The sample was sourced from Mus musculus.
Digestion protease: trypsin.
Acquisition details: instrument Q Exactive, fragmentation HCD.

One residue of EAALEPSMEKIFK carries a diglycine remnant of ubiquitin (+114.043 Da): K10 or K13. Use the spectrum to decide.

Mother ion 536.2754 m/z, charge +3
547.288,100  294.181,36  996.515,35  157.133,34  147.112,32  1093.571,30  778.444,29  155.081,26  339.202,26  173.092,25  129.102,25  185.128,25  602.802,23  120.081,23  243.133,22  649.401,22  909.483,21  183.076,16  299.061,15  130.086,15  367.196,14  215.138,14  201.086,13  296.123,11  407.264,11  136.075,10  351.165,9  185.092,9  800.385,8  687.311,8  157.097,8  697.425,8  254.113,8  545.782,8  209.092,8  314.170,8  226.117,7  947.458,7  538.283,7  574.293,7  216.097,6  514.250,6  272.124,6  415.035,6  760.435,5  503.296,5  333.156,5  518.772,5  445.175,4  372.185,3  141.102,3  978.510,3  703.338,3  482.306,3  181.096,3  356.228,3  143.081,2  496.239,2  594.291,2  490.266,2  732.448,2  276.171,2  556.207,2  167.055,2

Localized to K10: EAALEPSMEK(gg)IFK. Take y1 at 147.112, y2 at 294.181 and y3 at 407.264: this evidence fits K10 and not K13.

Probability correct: 99%
Peaks accounted for: [(120.081, "immonium F"), (129.102, "y1-H2O"), (130.086, "y1-NH3"), (143.081, "int. AA"), (147.112, "y1"), (157.097, "int. PS-CO"), (157.133, "int. AL-CO"), (173.092, "a2"), (183.076, "b2-H2O"), (185.092, "int. PS"), (185.128, "int. AL"), (201.086, "b2"), (215.138, "int. LE-CO"), (243.133, "int. LE"), (254.113, "b3-H2O"), (272.124, "b3"), (276.171, "y2-H2O"), (294.181, "y2"), (314.170, "int. ALE"), (356.228, "int. K(gg)I"), (367.196, "b4-H2O"), (372.185, "int. EK(gg)"), (407.264, "y3"), (445.175, "int. EPSM"), (496.239, "b5-H2O"), (503.296, "int. K(gg)IF"), (514.250, "b5"), (538.283, "y8-H2O++"), (547.288, "y8++"), (602.802, "y9-H2O++"), (649.401, "y4"), (687.311, "int. PSMEK(gg)"), (760.435, "y5-H2O"), (778.444, "y5"), (909.483, "y6"), (978.510, "y7-H2O"), (996.515, "y7"), (1093.571, "y8")]